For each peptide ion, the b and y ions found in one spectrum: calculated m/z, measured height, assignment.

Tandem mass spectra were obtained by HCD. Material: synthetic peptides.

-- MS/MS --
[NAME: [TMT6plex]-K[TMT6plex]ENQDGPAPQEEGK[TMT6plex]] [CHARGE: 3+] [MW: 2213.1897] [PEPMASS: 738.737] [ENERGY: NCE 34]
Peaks
294.218 (2.0) b1²⁺
358.739 (5.0) b2²⁺
376.276 (6.0) y1
410.224 (2.0) y5²⁺
415.760 (6.0) b3²⁺
433.297 (27.0) y2
458.750 (44.0) y6²⁺
479.790 (7.0) b4²⁺
537.303 (100.0) b5²⁺
542.795 (3.0) y8²⁺
562.340 (22.0) y3
565.814 (33.0) b6²⁺
571.306 (2.0) y9²⁺
587.428 (3.0) b1
614.340 (23.0) b7²⁺
649.859 (65.0) b8²⁺
691.382 (26.0) y4
698.385 (3.0) b9²⁺
716.471 (3.0) b2
762.415 (6.0) b10²⁺
819.441 (7.0) y5
826.936 (4.0) b11²⁺
830.514 (2.0) b3
891.457 (1.0) b12²⁺
916.494 (48.0) y6
958.572 (2.0) b4
987.531 (4.0) y7
1073.599 (9.0) b5
1084.584 (2.0) y8
1130.621 (4.0) b6
1141.605 (14.0) y9
1298.710 (7.0) b8

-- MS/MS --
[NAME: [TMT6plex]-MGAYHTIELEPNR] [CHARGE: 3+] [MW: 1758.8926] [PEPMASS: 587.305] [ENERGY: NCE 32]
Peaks
175.119 (21.0) y1
361.211 (14.0) b1
386.215 (43.0) y3
395.199 (52.0) b5²⁺
418.232 (34.0) b2
445.723 (67.0) b6²⁺
489.269 (32.0) b3
502.265 (5.0) b7²⁺
515.257 (15.0) y4
554.791 (5.0) y9²⁺
566.787 (31.0) b8²⁺
623.329 (6.0) b9²⁺
628.341 (40.0) y5
652.333 (100.0) b4
687.850 (6.0) b10²⁺
757.384 (71.0) y6
789.392 (11.0) b5
793.398 (6.0) b12²⁺
870.468 (51.0) y7
890.439 (2.0) b6
971.516 (46.0) y8
1108.575 (2.0) y9

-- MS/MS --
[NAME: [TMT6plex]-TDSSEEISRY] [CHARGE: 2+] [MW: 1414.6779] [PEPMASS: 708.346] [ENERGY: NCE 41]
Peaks
182.081 (9.0) y1
331.218 (14.0) b1
338.182 (13.0) y2
425.214 (12.0) y3
446.245 (54.0) b2
533.277 (22.0) b3
538.298 (22.0) y4
617.809 (13.0) b9²⁺
620.309 (38.0) b4
667.341 (19.0) y5
749.352 (80.0) b5
796.384 (3.0) y6
878.394 (100.0) b6
883.416 (7.0) y7
970.448 (46.0) y8
991.478 (10.0) b7
1078.510 (11.0) b8
1085.475 (10.0) y9

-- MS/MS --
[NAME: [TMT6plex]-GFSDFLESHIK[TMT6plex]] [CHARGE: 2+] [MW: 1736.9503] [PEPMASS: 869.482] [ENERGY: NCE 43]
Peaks
287.192 (28.0) b1
376.276 (69.0) y1
434.260 (16.0) b2
489.360 (40.0) y2
521.292 (8.0) b3
626.419 (17.0) y3
636.319 (100.0) b4
713.451 (12.0) y4
783.387 (50.0) b5
896.472 (28.0) b6
1025.514 (29.0) b7
1112.546 (27.0) b8

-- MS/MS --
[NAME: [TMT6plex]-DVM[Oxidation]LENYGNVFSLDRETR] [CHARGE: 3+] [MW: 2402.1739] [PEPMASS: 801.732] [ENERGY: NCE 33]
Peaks
175.119 (22.5) y1
276.167 (77.5) y2
281.159 (100.0) y4²⁺
338.672 (2.5) y5²⁺
345.197 (22.5) b1
395.214 (2.5) y6²⁺
405.209 (5.0) y3
438.730 (2.5) y7²⁺
444.266 (12.5) b2
512.265 (2.5) y8²⁺
561.310 (7.5) y4
561.799 (5.0) y9²⁺
591.301 (12.5) b3
618.820 (2.5) y10²⁺
647.331 (5.0) y11²⁺
704.385 (7.5) b4
728.863 (5.0) y12²⁺
785.884 (22.5) y13²⁺
833.428 (12.5) b5
850.405 (5.0) y14²⁺
876.453 (2.5) y7
906.947 (7.5) y15²⁺
947.471 (10.0) b6
1023.522 (2.5) y8
1029.999 (2.5) y17²⁺
1064.515 (15.0) b16²⁺
1115.038 (5.0) b17²⁺

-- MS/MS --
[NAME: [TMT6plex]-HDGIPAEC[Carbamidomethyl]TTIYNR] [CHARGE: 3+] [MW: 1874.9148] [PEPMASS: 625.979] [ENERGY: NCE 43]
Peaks
175.119 (25.0) y1
184.118 (5.0) b1²⁺
241.632 (15.0) b2²⁺
270.142 (25.0) b3²⁺
289.162 (7.0) y2
326.684 (4.0) b4²⁺
367.229 (21.0) b1
375.211 (3.0) b5²⁺
452.225 (23.0) y3
482.256 (49.0) b2
539.278 (100.0) b3
565.309 (19.0) y4
652.362 (70.0) b4
666.357 (25.0) y5
749.414 (5.0) b5
767.405 (20.0) y6
820.451 (15.0) b6
927.435 (17.0) y7
949.494 (7.0) b7
1056.478 (10.0) y8
1127.515 (12.0) y9
1224.568 (6.0) y10

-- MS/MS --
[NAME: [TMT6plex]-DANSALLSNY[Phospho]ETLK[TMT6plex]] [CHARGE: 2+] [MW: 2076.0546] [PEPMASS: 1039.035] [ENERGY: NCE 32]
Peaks
345.197 (51.0) b1
376.276 (100.0) y1
416.234 (26.0) b2
489.360 (26.0) y2
530.277 (39.0) b3
590.407 (35.0) y3
617.309 (35.0) b4
688.346 (64.0) b5
719.450 (14.0) y4
801.430 (88.0) b6
914.514 (73.0) b7
962.480 (17.0) y5
1001.547 (17.0) b8
1076.523 (19.0) y6
1115.589 (10.0) b9
1163.555 (60.0) y7
1276.639 (41.0) y8
1358.619 (5.0) b10
1389.723 (21.0) y9
1460.760 (11.0) y10
1487.662 (11.0) b11
1588.709 (4.0) b12
1661.835 (5.0) y12
1701.793 (8.0) b13
1732.872 (7.0) y13

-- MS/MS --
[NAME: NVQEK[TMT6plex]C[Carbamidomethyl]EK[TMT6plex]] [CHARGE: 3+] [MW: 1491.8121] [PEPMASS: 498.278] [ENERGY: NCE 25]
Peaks
214.119 (21.0) b2
342.177 (9.0) b3
376.276 (19.0) y1
414.742 (9.0) b5²⁺
505.318 (12.0) y2
511.807 (23.0) y4²⁺
576.328 (45.0) y5²⁺
640.358 (100.0) y6²⁺
665.349 (23.0) y3

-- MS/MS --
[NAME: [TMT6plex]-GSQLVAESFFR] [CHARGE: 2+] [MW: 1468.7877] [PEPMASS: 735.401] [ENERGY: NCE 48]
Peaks
175.119 (59.0) y1
287.192 (16.0) b1
322.187 (11.0) y2
374.224 (22.0) b2
469.256 (6.0) y3
502.282 (100.0) b3
556.288 (26.0) y4
615.366 (89.0) b4
685.330 (3.0) y5
714.435 (39.0) b5
756.367 (7.0) y6
785.472 (18.0) b6
855.436 (5.0) y7
914.514 (11.0) b7
968.520 (2.0) y8
1001.547 (2.0) b8
1183.611 (2.0) y10